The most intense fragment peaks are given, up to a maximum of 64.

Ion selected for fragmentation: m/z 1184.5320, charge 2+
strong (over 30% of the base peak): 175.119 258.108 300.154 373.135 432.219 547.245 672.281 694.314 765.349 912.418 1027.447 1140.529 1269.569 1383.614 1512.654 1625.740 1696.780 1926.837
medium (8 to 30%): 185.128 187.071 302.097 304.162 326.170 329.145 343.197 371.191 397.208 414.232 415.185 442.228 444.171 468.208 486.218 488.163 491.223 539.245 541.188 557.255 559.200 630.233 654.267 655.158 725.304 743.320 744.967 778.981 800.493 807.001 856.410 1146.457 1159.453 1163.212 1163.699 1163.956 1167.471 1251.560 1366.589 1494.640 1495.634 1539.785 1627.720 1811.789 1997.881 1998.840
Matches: {"LADAADDALENELDFAFDQER": "99%"}
Modified residues: none
Monoisotopic mass: 2367.0503 Da
Mass error: -0.3 ppm
Matched intensity: 83%
Bonds covered: 19 of 20
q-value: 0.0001
Observed mass: 2367.049 Da
Residues the ladder does not order: L1-A2
Fragment annotation: 175.119 (y1+), 304.162 (y2+), 432.219 (y3+), 547.245 (y4+), 694.314 (y5+), 765.349 (y6+), 912.418 (y7+), 1027.447 (y8+), 1140.529 (y9+), 1269.569 (y10+), 1383.614 (y11+), 1512.654 (y12+), 1625.740 (y13+), 1696.780 (y14+), 1811.789 (y15+), 1926.837 (y16+), 1997.881 (y17+), 185.128 (b2+), 300.154 (b3+), 371.191 (b4+), 442.228 (b5+), 557.255 (b6+), 672.281 (b7+), 743.320 (b8+), 856.410 (b9+), 1251.560 (y10-H2O+), 1366.589 (y11-NH3+), 1494.640 (y12-H2O+), 1495.634 (y12-NH3+), 539.245 (b6-H2O+), 654.267 (b7-H2O+), 725.304 (b8-H2O+), 343.197 (a4+), 414.232 (a5+), 187.071 (AD internal), 258.108 (QE internal), 302.097 (ADD internal), 329.145 (ADAA internal), 373.135 (ENE internal), 486.218 (LENE internal)

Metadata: Sample: Moorella thermoacetica ATCC 39073. Cleavage enzyme: trypsin. Acquisition: HCD on Exactive Plus.